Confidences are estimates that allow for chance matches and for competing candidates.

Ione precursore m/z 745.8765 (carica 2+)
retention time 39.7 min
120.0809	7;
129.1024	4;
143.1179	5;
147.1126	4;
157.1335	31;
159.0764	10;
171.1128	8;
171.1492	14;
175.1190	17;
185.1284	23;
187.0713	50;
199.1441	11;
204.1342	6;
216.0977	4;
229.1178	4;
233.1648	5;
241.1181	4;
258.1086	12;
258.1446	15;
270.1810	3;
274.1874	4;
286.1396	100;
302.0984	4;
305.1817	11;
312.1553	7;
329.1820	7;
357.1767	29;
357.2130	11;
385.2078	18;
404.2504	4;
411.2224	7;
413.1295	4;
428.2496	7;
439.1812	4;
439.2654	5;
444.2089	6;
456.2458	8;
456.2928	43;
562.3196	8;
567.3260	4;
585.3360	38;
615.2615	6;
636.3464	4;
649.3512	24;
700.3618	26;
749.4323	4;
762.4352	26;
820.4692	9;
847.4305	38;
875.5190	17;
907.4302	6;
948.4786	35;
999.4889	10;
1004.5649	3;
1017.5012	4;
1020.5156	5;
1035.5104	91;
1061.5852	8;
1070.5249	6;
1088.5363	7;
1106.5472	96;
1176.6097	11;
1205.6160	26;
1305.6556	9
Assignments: y1 at 175.1190 | y4 at 456.2928 | y5 at 585.3360 | y6 at 700.3618 | y7 at 847.4305 | y8 at 948.4786 | y9 at 1035.5104 | y10 at 1106.5472 | y11 at 1205.6160 | b2 at 187.0713 | b3 at 286.1396 | b4 at 385.2078 | b5 at 456.2458 | y4-NH3 at 439.2654 | y5-H2O at 567.3260 | y9-H2O at 1017.5012 | y10-H2O at 1088.5363 | a2 at 159.0764 | a3 at 258.1446 | a4 at 357.2130 | a5 at 428.2496 | internal-VA-CO at 143.1179 | internal-VA at 171.1128 | internal-VV-CO at 171.1492 | internal-VV at 199.1441 | internal-EV at 229.1178 | internal-VVA at 270.1810 | internal-EPAI at 411.2224 | imm(F) at 120.0809
Hits:
1) GEVVASTFDEPAIR [high]
Mods: none
Chemical formula: C65H103N17O23
Precursor error: -1.9 ppm
Cleavages seen: 10 of 13
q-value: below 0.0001
Source protein: Transcription termination factor Rho (rho, A0AAE5ZEC5)
Protein positions: 225-238
Taxon: Cupriavidus necator
Likely also present: ALEDGEIISGTVTGK (2+), giving y1 at 147.1126 | b2 at 185.1284 | y2 at 204.1342 | y3 at 305.1817 | y4 at 404.2504 | y6 at 562.3196 | b6 at 615.2615 | y7 at 649.3512 | y8 at 762.4352 | y9 at 875.5190 | y10 at 1004.5649 | y11 at 1061.5852 | y12 at 1176.6097 | y13 at 1305.6556

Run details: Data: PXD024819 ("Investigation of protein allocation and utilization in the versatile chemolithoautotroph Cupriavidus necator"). Derived from Cupriavidus necator H16. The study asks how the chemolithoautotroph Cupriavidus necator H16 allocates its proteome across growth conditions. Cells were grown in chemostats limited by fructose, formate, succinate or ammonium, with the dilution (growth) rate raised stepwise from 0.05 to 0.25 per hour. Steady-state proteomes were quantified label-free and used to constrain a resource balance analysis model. Bead-beating lysis in urea/TEAB, DTT reduction, chloroacetamide alkylation, Lys-C and trypsin digestion, SPE cleanup; nanoLC C18 (50 cm) 90 min gradient on Q Exactive HF, data-dependent top-8 acquisition, label-free. The enzyme used for digestion was trypsin. Spectra were acquired by HCD fragmentation; the instrument was Q Exactive HF.